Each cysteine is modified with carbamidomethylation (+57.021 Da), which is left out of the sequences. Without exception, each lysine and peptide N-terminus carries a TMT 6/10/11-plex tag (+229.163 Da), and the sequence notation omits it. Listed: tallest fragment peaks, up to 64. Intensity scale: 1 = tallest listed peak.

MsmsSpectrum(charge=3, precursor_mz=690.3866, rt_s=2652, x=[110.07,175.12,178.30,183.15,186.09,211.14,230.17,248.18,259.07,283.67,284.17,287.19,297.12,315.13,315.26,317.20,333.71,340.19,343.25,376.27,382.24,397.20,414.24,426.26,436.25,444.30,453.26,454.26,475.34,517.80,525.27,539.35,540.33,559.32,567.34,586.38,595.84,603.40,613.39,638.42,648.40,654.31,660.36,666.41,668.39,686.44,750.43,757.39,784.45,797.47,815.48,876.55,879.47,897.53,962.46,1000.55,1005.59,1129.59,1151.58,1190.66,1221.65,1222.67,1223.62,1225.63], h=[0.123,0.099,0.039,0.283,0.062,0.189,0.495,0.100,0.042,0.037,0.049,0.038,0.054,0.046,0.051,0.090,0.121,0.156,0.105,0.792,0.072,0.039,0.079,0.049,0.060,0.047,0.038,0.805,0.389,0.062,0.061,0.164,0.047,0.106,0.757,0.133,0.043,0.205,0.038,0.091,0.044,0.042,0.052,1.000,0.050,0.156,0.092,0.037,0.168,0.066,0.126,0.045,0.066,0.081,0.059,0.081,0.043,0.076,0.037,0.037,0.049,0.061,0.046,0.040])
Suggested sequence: SHIVPLEGQEM(+15.99)QVK (prob. 99%)
PTMs: oxidation on M11
Molecular formula: C85[13C]8H155N21[15N]2O27S
Theoretical neutral mass: 2068.1393 Da
Mass error: -0.6 ppm
Matched intensity: 79%
Bond coverage: 12 of 13
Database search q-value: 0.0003
Source protein: Zinc finger CCHC domain-containing protein 8 (Zcchc8, Q9CYA6)
Location: 211-224
Order not shown by the fragments: G8-Q9
Assignments: 110.07 is immonium H | 183.15 is internal PL-CO | 186.09 is internal GQ | 211.14 is internal PL | 230.17 is tag ion | 284.17 is b3 2+ | 297.12 is internal EGQ-H2O | 315.13 is internal EGQ | 317.20 is b1 | 333.71 is b4 2+ | 340.19 is internal PLE | 376.27 is y1 | 382.24 is b5 2+ | 397.20 is internal PLEG | 426.26 is a2 | 436.25 is b2-H2O | 454.26 is b2 | 475.34 is y2 | 525.27 is internal PLEGQ | 539.35 is a3 | 567.34 is b3 | 586.38 is y3-NH3 | 595.84 is b9 2+ | 603.40 is y3 | 638.42 is a4 | 648.40 is b4-H2O | 660.36 is b10 2+ | 666.41 is b4 | 686.44 is y4-CH4SO | 750.43 is y4 | 815.48 is y5-CH4SO | 876.55 is b6 | 879.47 is y5 | 1005.59 is b7 | 1190.66 is b9

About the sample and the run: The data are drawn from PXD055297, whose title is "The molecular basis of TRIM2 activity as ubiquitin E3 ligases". Species listed for the study: Homo sapiens and Mus musculus. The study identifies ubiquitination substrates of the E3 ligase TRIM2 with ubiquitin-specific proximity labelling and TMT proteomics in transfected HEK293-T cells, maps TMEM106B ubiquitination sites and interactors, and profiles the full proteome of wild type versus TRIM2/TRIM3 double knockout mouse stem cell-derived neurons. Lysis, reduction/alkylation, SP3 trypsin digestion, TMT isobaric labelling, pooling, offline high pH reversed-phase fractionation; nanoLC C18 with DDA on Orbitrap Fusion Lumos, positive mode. Recorded for this sample: method: TMT isobaric labelling, high pH reversed-phase fractionation, nanoLC-MS/MS DDA; fraction: fraction 11. Proteolytic enzyme: trypsin. Precursor fragmentation: HCD.